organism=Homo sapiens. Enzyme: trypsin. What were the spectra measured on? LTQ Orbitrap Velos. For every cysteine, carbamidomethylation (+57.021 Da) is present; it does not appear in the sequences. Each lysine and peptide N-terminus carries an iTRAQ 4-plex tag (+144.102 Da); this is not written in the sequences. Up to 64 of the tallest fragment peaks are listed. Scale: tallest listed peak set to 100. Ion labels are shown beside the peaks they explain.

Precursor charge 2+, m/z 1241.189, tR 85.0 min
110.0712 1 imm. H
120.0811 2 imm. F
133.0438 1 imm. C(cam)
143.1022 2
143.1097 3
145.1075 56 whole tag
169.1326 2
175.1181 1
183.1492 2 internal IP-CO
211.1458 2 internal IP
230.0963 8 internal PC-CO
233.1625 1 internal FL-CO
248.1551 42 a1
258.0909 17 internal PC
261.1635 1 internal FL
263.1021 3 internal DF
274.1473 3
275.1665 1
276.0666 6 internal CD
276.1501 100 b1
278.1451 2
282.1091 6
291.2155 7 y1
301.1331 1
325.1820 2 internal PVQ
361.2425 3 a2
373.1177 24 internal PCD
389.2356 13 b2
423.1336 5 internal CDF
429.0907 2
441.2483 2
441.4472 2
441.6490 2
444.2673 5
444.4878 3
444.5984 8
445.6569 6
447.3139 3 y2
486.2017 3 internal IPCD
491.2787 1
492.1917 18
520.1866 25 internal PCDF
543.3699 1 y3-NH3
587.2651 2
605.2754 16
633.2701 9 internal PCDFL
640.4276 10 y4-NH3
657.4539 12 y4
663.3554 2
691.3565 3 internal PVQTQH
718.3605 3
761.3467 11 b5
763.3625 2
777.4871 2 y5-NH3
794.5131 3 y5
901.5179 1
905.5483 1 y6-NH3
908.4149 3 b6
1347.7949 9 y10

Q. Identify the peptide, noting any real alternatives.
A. MIPCDFLIPVQTQHPIRK
How sure: 99%

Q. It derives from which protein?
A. Glucose-6-phosphate isomerase (GPI, P06744), residues 401 to 418.

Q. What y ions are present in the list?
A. y1, y2, y4, y5 and y10.

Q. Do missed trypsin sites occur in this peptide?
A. The count is 1, after R17.